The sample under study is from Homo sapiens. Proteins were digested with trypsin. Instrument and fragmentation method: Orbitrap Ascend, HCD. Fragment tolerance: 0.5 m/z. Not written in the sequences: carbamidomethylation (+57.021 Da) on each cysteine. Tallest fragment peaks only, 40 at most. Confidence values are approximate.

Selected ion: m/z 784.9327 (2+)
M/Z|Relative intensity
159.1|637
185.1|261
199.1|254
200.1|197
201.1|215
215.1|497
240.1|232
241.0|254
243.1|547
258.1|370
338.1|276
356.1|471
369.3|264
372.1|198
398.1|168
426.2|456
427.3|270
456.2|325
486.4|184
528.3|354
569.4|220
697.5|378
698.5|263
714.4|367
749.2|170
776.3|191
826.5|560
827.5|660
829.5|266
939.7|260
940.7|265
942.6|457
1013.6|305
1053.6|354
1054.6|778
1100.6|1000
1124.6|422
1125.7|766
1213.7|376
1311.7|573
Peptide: ELLLSAIDSVNATSK[Label:13C(6)15N(2)] (almost certain)
Chemical formula: C61[13C]6H117N15[15N]2O25 | Calculated mass: 1567.8549 Da | Share of listed intensity explained: 34% | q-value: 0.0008 | Source protein: 28S rRNA (cytosine(4447)-C(5))-methyltransferase (NOP2, P46087) | Observed mass: 1567.851 Da | Order not fixed by the main ion series: E1-L2, S9-V10, N11-K15
Peak assignments: 215.1 a2; 243.1 b2; 338.1 b3-H2O; 356.1 b3; 528.3 y5; 714.4 y7; 776.3 p-H2O^2+; 829.5 y8; 942.6 y9; 1013.6 y10; 1100.6 y11; 1213.7 y12